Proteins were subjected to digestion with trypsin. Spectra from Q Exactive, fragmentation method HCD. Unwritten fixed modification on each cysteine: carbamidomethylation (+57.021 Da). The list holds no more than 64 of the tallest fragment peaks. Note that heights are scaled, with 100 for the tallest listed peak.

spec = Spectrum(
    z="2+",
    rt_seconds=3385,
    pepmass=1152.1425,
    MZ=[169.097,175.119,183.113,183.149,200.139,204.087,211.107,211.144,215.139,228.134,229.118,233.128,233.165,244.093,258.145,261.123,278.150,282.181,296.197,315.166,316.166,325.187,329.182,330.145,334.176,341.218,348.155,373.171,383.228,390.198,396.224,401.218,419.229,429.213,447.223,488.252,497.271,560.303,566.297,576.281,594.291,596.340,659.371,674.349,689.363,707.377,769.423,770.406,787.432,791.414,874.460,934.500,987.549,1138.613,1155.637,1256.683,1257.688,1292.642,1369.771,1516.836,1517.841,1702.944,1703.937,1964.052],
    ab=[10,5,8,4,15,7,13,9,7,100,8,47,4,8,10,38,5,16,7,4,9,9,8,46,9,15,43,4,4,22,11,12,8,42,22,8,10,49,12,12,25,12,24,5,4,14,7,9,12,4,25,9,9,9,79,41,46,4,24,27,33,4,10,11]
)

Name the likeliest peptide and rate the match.
#1 INIPYSVFITPALSQVGLNEK, 99%

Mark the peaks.
- b2, 228.134
- y11, 1155.637
- y5, 560.303
- internal PY-CO, 233.128
- internal PYS-H2O, 330.145
- y12 isotope, 1257.688
- internal PYS, 348.155
- y12, 1256.683
- internal PY, 261.123
- b14 isotope, 1517.841
- b14, 1516.836
- y8, 874.460
- internal PYSVF, 594.291
- y13, 1369.771
- y6, 659.371
- y3, 390.198
- internal PYSV, 447.223
- internal PAL, 282.181
- a2, 200.139
- b3, 341.218
- internal PYSVFI, 707.377
- b2-NH3, 211.107
- b7, 787.432
- internal PALSQV, 596.340
- internal PA, 169.097
- y2-H2O, 258.145
- internal PALSQ, 497.271
- internal NIP, 325.187
- internal SVF-H2O, 316.166
- internal IP, 211.144
- b7-NH3, 770.406
- internal SVF, 334.176
- y9, 987.549
- b8, 934.500
- y11-NH3, 1138.613
- internal NIPY, 488.252
- internal NE, 244.093
- internal LSQ, 329.182
- internal IT, 215.139
- b7-H2O, 769.423
- y3-NH3, 373.171
- y16, 1702.944
- internal IP-CO, 183.149
- internal ITPA, 383.228
- internal SQV, 315.166

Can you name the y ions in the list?
y3, y5, y6, y8, y9, y11, y12, y13 and y16.

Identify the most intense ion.
m/z 228.134 is labelled b2, which refers to the first 2 residues (IN), charge 1+.